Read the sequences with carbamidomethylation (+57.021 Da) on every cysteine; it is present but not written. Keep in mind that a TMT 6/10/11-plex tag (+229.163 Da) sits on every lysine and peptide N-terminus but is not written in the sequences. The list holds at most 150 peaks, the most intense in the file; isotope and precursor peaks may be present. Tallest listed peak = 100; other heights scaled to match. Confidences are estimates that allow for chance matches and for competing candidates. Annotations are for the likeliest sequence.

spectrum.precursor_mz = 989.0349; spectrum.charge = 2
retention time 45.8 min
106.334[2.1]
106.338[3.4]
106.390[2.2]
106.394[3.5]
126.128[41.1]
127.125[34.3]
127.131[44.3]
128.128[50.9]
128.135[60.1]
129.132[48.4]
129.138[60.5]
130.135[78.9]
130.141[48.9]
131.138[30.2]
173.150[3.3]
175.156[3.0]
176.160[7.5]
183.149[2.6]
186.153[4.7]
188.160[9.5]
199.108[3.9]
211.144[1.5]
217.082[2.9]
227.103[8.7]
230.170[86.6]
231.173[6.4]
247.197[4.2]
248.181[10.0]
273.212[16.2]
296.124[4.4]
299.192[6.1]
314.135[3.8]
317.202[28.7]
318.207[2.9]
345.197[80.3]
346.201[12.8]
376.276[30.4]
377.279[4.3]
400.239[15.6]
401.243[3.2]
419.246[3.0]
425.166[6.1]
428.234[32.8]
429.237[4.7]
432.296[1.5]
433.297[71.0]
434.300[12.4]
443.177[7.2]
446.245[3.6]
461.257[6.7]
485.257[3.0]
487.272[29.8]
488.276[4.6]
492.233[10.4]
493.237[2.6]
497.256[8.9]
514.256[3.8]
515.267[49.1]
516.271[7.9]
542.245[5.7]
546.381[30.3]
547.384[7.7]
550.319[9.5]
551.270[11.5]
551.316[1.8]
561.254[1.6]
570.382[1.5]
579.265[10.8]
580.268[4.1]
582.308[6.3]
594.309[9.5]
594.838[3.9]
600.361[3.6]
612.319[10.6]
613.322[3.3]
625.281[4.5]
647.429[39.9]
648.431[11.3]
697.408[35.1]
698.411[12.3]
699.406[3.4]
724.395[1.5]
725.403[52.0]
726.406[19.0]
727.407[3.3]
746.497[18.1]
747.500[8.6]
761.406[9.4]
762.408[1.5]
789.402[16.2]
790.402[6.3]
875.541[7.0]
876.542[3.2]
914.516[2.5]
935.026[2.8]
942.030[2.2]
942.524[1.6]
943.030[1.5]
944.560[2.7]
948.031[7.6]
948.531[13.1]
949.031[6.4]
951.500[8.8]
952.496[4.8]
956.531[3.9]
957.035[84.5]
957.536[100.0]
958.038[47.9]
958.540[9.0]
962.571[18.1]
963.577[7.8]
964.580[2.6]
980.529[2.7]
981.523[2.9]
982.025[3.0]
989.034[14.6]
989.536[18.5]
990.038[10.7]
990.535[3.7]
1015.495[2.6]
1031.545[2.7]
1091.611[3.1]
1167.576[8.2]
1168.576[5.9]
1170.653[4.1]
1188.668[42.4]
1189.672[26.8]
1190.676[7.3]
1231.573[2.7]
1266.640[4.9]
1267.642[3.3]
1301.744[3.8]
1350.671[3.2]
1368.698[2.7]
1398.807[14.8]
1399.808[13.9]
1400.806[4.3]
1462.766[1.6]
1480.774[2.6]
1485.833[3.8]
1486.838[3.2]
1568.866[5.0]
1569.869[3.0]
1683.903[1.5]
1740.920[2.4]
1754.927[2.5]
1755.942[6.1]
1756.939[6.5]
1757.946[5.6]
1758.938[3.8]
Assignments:
ion	m/z
y1	376.276
y2	433.297
y3	546.381
y4	647.429
y5	746.497
y6	875.541
y7	962.571
y8	1091.611
y9	1188.668
y9++	594.838
y10	1301.744
y11	1398.807
y12	1485.833
b1	345.197
b2	492.233
b3	579.265
b5	789.402
b7	1015.495
b9	1231.573
y7-H2O	944.560
y9-H2O	1170.653
y13-CH4SO	1568.866
b2-CH4SO	428.234
b3-CH4SO	515.267
b3-H2O	561.254
b4-CH4SO	612.319
b5-CH4SO	725.403
b7-CH4SO	951.500
b9-CH4SO	1167.576
b10-CH4SO	1266.640
b12-CH4SO	1480.774
a1	317.202
a3	551.270
a5	761.406
precursor-CH4SO++	957.035
precursor-NH3++	980.529
precursor++	989.034
internal-PL-CO	183.149
internal-PE-CO	199.108
internal-PL	211.144
internal-ES	217.082
internal-PE	227.103
internal-PES-H2O	296.124
internal-PES	314.135
internal-PESE	443.177
internal-PESEV	542.245
tag ion	230.170
reporter	126.128
reporter	127.125
reporter	127.131
reporter	128.128
reporter	128.135
reporter	129.132
reporter	129.138
reporter	130.135
reporter	130.141
reporter	131.138
tag ion M+1	231.173
a1 M+1	318.207
b1 M+1	346.201
y1 M+1	377.279
b2-CH4SO M+1	429.237
y2 M+1	434.300
b2 M+1	493.237
b3-CH4SO M+1	516.271
y3 M+1	547.384
b3 M+1	580.268
b4-CH4SO M+1	613.322
y4 M+1	648.431
b5-CH4SO M+1	726.406
b5-CH4SO M+2	727.407
y5 M+1	747.500
a5 M+1	762.408
b5 M+1	790.402
y6 M+1	876.542
b7-CH4SO M+1	952.496
precursor-CH4SO++ M+1	957.536
precursor-CH4SO++ M+2	958.038
precursor-CH4SO++ M+3	958.540
y7 M+1	963.577
y7 M+2	964.580
precursor++ M+1	989.536
precursor++ M+2	990.038
precursor++ M+3	990.535
b9-CH4SO M+1	1168.576
y9 M+1	1189.672
y9 M+2	1190.676
b10-CH4SO M+1	1267.642
y11 M+1	1399.808
y11 M+2	1400.806
y12 M+1	1486.838
y13-CH4SO M+1	1569.869
Candidate: DM[Oxidation]SPLPESEVTLGK
Confidence: high
Modified residues: oxidation on M2; Formula: C80[13C]8H147N17[15N]2O29S; Calculated monoisotopic mass: 1976.0542 Da; Precursor mass error: +0.5 ppm; Intensity explained: 84%; Bonds covered: 13 of 13; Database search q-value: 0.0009; From protein: Microtubule-associated protein 4 (Map4, P27546); Protein's organism: Mus musculus; Measured neutral mass: 1976.055 Da; Order not shown by the fragments: none

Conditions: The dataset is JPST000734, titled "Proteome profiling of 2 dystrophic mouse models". Sample organism: Mus musculus. Recorded for this sample: strain: C57BL/6 background; material: tibialis anterior muscle; health: mixed: healthy and Duchenne muscular dystrophy models; time: 80 weeks of age; multiplexed genotypes: wild type, mdx, mdx52 (3 mice each); fraction: IEF fraction 22. Digested with trypsin. Instrument = Q Exactive; fragmentation = HCD.